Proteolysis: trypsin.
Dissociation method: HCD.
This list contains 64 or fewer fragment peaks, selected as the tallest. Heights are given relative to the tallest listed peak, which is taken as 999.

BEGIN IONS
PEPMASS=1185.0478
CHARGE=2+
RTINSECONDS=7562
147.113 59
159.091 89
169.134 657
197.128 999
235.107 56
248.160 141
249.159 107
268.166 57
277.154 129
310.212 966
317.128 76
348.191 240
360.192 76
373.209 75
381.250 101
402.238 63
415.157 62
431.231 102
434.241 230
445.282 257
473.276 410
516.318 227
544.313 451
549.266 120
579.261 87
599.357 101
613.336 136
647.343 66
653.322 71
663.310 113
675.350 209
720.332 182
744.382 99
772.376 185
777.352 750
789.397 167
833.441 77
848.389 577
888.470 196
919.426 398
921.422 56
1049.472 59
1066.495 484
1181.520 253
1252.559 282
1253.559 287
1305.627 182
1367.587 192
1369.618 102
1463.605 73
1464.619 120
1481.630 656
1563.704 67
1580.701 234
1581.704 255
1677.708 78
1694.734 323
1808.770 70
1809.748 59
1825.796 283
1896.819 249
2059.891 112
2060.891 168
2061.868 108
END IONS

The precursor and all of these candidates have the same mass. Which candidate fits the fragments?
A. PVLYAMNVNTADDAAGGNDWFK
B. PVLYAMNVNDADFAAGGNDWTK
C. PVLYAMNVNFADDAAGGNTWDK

Final answer: B, PVLYAMNVNDADFAAGGNDWTK.

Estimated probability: 99%
Matched peaks:
* 147.113 = y1
* 159.091 = immonium W
* 169.134 = a2
* 197.128 = b2
* 235.107 = internal YA
* 248.160 = y2
* 249.159 = internal LY-CO
* 277.154 = internal LY
* 310.212 = b3
* 317.128 = internal AMN
* 348.191 = internal LYA
* 434.241 = y3
* 445.282 = a4
* 473.276 = b4
* 516.318 = a5
* 544.313 = b5
* 549.266 = y4
* 663.310 = y5
* 675.350 = b6
* 720.332 = y6
* 772.376 = b7-NH3
* 777.352 = y7
* 789.397 = b7
* 848.389 = y8
* 888.470 = b8
* 919.426 = y9
* 1049.472 = y10-NH3
* 1066.495 = y10
* 1181.520 = y11
* 1252.559 = y12
* 1253.559 = y12+i
* 1367.587 = y13
* 1481.630 = y14
* 1580.701 = y15
* 1581.704 = y15+i
* 1677.708 = y16-NH3
* 1694.734 = y16
* 1808.770 = y17-NH3
* 1825.796 = y17
* 1896.819 = y18
* 2059.891 = y19
* 2060.891 = y19+i